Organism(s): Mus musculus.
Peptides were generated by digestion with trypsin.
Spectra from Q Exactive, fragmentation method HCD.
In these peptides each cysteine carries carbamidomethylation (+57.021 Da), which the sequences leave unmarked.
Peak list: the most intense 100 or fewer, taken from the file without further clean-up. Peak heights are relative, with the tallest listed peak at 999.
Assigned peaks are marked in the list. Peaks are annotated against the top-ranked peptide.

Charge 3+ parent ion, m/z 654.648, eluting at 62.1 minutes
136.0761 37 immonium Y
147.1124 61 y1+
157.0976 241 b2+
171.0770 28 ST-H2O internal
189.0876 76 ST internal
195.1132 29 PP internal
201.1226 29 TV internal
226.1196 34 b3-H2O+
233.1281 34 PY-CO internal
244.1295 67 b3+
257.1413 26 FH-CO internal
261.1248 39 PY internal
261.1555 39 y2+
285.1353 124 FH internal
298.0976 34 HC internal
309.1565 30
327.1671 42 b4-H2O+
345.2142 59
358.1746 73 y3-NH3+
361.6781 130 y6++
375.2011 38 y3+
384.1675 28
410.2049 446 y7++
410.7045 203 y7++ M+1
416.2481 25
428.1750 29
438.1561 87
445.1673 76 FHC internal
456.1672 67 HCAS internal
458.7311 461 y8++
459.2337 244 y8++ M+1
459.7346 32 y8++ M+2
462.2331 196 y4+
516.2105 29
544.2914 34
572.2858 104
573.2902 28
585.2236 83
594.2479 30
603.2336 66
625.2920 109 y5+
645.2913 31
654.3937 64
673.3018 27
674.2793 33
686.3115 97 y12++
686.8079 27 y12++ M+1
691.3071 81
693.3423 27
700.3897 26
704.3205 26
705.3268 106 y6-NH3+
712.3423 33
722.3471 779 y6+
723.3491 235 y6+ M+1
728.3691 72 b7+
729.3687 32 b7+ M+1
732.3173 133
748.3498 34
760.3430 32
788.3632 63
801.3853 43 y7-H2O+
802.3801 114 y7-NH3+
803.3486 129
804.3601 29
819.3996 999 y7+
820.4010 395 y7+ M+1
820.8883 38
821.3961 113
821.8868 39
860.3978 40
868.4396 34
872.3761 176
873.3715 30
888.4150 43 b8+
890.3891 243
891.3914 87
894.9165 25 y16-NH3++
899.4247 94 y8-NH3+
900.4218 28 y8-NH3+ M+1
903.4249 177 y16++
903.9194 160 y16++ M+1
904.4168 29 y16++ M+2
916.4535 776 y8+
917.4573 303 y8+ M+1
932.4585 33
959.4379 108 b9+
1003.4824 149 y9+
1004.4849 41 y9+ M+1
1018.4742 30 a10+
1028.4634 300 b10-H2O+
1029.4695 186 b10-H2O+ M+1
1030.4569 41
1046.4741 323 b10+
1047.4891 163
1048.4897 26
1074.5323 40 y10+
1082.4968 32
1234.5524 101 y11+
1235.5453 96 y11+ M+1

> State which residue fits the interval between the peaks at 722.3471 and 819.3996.
Gap: 97.0525 | Match: proline (P) | Residue mass: 97.0528

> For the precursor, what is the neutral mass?
Result 1960.922 Da; calc: (m/z − 1.00728) × 3.

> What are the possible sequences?
GVSTVFHCASPPPYSNNK
Match confidence: very strong

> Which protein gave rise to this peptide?
Sterol-4-alpha-carboxylate 3-dehydrogenase, decarboxylating (Nsdhl, Q9R1J0), residues 86 to 103.